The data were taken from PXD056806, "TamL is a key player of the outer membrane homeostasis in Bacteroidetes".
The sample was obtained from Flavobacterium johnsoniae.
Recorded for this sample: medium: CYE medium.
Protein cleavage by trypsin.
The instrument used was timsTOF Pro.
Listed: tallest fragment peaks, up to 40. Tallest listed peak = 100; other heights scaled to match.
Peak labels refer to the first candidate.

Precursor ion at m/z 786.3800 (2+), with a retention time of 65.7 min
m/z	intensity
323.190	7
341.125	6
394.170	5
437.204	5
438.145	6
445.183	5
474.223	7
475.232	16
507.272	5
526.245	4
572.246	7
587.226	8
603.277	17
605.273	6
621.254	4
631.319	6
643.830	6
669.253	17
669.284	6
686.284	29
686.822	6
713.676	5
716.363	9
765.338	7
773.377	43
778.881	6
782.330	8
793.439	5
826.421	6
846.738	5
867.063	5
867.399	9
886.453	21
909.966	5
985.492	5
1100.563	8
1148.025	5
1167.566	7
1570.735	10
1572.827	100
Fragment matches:
ion	m/z
y4	474.223
y5 +E	603.277
y6 +I	716.363
y7 +G	773.377
y8 +I	886.453
b5	587.226
b6 +V	686.284
b6-NH3	669.253
Peptide: NDGWNVIGIEPSDR [0.90]
Formula: C67H102N20O24 | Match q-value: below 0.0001 | Protein match: Methyltransferase domain-containing protein (SAMN05444388_108180, A0A1M5RKL3) | Location: 109-122 | Protein's organism: Flavobacterium johnsoniae | Measured neutral mass: 1570.745 Da